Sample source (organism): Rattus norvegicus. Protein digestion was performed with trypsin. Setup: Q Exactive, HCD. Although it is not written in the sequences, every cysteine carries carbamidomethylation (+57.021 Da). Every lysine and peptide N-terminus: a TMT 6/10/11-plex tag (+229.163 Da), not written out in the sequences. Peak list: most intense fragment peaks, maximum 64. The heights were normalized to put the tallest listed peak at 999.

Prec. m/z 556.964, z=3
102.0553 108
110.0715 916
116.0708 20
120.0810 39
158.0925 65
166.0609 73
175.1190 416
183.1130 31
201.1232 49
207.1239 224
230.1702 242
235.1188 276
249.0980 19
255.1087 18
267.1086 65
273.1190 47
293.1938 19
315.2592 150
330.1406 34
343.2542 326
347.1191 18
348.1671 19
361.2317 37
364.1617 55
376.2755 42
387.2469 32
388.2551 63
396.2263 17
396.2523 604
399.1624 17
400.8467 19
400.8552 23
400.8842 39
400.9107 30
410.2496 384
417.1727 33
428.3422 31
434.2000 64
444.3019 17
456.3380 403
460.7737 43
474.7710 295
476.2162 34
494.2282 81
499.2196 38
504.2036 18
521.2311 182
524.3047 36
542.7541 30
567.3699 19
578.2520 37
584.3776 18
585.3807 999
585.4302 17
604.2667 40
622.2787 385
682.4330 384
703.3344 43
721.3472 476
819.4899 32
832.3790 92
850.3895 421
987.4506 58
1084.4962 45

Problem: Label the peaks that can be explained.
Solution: 175.1190 (y1), 434.2000 (y4), 521.2311 (y5), 622.2787 (y6), 721.3472 (y7), 850.3895 (y8), 987.4506 (y9), 494.2282 (y9^2), 1084.4962 (y10), 542.7541 (y10^2), 343.2542 (b1), 456.3380 (b2), 585.3807 (b3), 682.4330 (b4), 819.4899 (b5), 410.2496 (b5^2), 474.7710 (b6^2), 524.3047 (b7^2), 158.0925 (y1-NH3), 273.1190 (y2-NH3), 330.1406 (y3-NH3), 417.1727 (y4-NH3), 504.2036 (y5-NH3), 604.2667 (y6-H2O), 703.3344 (y7-H2O), 832.3790 (y8-H2O), 567.3699 (b3-H2O), 315.2592 (a1), 428.3422 (a2), 183.1130 (VT-H2O internal), 201.1232 (VT internal), 207.1239 (PH-CO internal), 235.1188 (PH internal), 249.0980 (HE-H2O internal), 267.1086 (HE internal), 347.1191 (SSGD internal), 364.1617 (EPH internal), 102.0553 (E immonium), 110.0715 (H immonium), 230.1702 (intact tag)

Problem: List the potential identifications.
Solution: IIEPHEVTSSGDR [very strong]

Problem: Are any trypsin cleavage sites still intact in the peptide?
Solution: Zero missed sites.

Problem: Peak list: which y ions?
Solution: y1, y4, y5, y6, y7, y8, y9 and y10.